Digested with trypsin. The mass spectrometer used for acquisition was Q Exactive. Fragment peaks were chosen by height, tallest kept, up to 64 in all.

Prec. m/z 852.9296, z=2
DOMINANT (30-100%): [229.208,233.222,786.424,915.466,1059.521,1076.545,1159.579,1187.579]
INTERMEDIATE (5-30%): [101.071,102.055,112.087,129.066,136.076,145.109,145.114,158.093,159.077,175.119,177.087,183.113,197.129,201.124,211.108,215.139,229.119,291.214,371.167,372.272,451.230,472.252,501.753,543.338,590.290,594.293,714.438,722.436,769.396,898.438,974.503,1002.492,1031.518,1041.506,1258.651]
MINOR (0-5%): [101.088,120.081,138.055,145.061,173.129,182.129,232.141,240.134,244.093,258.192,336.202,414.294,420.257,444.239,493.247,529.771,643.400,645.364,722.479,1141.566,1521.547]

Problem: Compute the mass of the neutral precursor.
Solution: From (m/z − 1.00728) × 2 we get 1703.845 Da.

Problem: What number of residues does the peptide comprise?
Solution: Its length is 14 residues.

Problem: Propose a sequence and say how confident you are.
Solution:
#1 (itraq4)-IREQDESGQVEISA [almost certain]

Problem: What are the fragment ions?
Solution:
786.424: b5
1059.521: b8
1159.579: a9
915.466: b6
1187.579: b9
594.293: b9^2
101.071: immonium Q
769.396: b5-17
177.087: y2
1041.506: b8-18
102.055: immonium E
898.438: b6-17
145.109: intact tag
501.753: b7^2
1002.492: b7
543.338: b3
974.503: a7
159.077: y2-18
112.087: immonium R-17
414.294: b2
258.192: b1